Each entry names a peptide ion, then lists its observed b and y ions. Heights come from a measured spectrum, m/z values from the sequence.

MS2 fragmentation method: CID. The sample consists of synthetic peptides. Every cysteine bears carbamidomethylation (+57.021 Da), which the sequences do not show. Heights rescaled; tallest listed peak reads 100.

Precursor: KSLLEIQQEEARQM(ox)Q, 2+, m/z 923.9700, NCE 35
850.935,100 "b14(2+)";1163.511,59 "y9";649.309,49 "y5";1276.595,47 "y10";778.351,45 "y6";907.394,44 "y7";1198.631,41 "b10";1035.452,40 "y8"
777.418,40 "b13(2+)";1405.638,34 "y11";1269.668,31 "b11";812.488,30 "b7";684.429,27 "b6";578.271,24 "y4";859.923,23 "y14(2+)";1425.770,22 "b12"
571.345,21 "b5";1069.589,21 "b9";713.388,14 "b12(2+)";1553.828,12 "b13";759.865,9 "y12(2+)";442.302,9 "b4";1518.722,9 "y12";422.170,8 "y3"
940.546,8 "b8";1718.838,5 "y14";816.406,4 "y13(2+)";329.218,3 "b3";294.112,3 "y2";518.230,3 "y8(2+)";535.298,3 "b9(2+)";703.322,2 "y11(2+)"
1700.864,2 "b14";1631.806,2 "y13";454.201,2 "y7(2+)";635.338,2 "b11(2+)";599.819,1 "b10(2+)";582.259,1 "y9(2+)"

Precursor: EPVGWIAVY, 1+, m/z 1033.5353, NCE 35
852.461,100 "b8";753.393,28 "b7";682.356,22 "b6";569.272,8 "b5";807.440,4 "y7";708.372,2 "y6";651.350,1 "y5";326.171,1 "b3"
465.271,1 "y4";904.493,1 "y8";383.193,1 "b4";352.187,1 "y3";281.150,1 "y2"

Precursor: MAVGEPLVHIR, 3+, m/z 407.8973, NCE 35
510.303,100 "y9(2+)";545.822,81 "y10(2+)";460.769,37 "y8(2+)";203.085,29 "b2";175.119,19 "y1";367.737,16 "y6(2+)";302.153,11 "b3";432.259,9 "y7(2+)"
734.467,6 "y6";425.262,4 "y3";488.217,3 "b5";524.286,2 "b10(2+)";524.330,2 "y4";213.135,2 "y3(2+)";288.203,1 "y2";262.669,1 "y4(2+)"
698.354,1 "b7";359.175,1 "b4";467.744,1 "b9(2+)";585.270,1 "b6";920.531,1 "y8";863.510,1 "y7";319.211,1 "y5(2+)";637.414,1 "y5"
934.482,1 "b9";797.423,1 "b8"

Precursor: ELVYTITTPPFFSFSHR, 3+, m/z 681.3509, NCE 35
662.328,100 "y11(2+)";850.925,87 "y14(2+)";769.394,77 "y13(2+)";718.870,65 "y12(2+)";719.397,65 "b6";561.280,39 "y9(2+)";900.459,35 "y15(2+)";611.804,34 "y10(2+)"
606.313,12 "b5";342.202,6 "b3";243.134,5 "b2";505.266,3 "b4";820.445,2 "b7";1121.553,2 "y9";921.493,1 "b8";546.278,1 "y4"
633.310,1 "y5";1024.500,1 "y8";399.210,1 "y3";957.001,1 "y16(2+)";390.693,1 "y6(2+)";1262.667,1 "b11";1323.648,1 "y11";780.379,1 "y6"
1222.600,1 "y10";273.643,1 "y4(2+)";1115.598,1 "b10";1018.546,1 "b9"

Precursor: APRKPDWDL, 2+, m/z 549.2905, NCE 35
483.743,100 "b8(2+)";665.373,33 "b6";426.230,26 "b7(2+)";513.772,11 "y8(2+)";453.293,11 "b4";433.208,5 "y3";645.288,5 "y5";333.190,3 "b6(2+)"
851.452,3 "b7";773.383,3 "y6";325.198,3 "b3";465.246,3 "y7(2+)";247.129,2 "y2";929.484,1 "y7";966.479,1 "b8";169.097,1 "b2"
1026.537,1 "y8";227.150,1 "b4(2+)";387.195,1 "y6(2+)"

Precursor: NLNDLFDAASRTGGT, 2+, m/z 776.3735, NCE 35
716.844,100 "b14(2+)";717.357,100 "b6";982.459,100 "y10";578.289,96 "y6";835.390,95 "y9";1217.591,73 "b11";649.326,57 "y7";720.363,43 "y8"
491.257,42 "y5";974.458,37 "b9";1324.613,34 "y13";659.823,32 "b12(2+)";570.288,31 "b5";832.384,23 "b7";1095.543,22 "y11";1210.570,22 "y12"
688.334,21 "b13(2+)";1318.639,19 "b12";1061.490,18 "b10";903.421,15 "b8";335.156,15 "y4";457.204,15 "b4";662.810,13 "y13(2+)";609.299,10 "b11(2+)"
719.352,9 "y14(2+)";1375.660,5 "b13";228.134,5 "b2";325.167,3 "y7(2+)";342.177,3 "b3";548.275,1 "y11(2+)";1432.682,1 "b14";234.108,1 "y3"
418.199,1 "y9(2+)";360.685,1 "y8(2+)";1437.697,1 "y14"

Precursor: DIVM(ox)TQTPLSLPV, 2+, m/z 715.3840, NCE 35
1215.629,100 "b11";726.440,48 "y7";704.328,43 "b6";625.392,41 "y6";215.139,32 "y2";805.376,32 "b7";1102.545,26 "b10";1102.581,26 "y10"
328.187,12 "b3";328.223,12 "y3";1015.513,11 "b9";955.546,11 "y9";475.222,9 "b4";576.270,6 "b5";854.498,6 "y8";415.255,4 "y4"
229.118,2 "b2";1201.650,1 "y11";528.339,1 "y5";902.429,1 "b8";1312.682,1 "b12";1314.734,1 "y12"

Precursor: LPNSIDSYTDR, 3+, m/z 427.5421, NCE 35
640.330,100 "b6";584.267,95 "y10(2+)";391.194,62 "y3";412.219,43 "b4";641.289,36 "y5";525.303,35 "b5";321.148,16 "y5(2+)";554.257,15 "y4"
727.362,15 "b7";378.662,10 "y6(2+)";175.119,9 "y1";211.144,8 "b2";277.632,5 "y4(2+)";290.146,5 "y2";756.316,5 "y6";196.100,5 "y3(2+)"
325.187,4 "b3";435.204,2 "y7(2+)";478.720,2 "y8(2+)";890.425,2 "b8"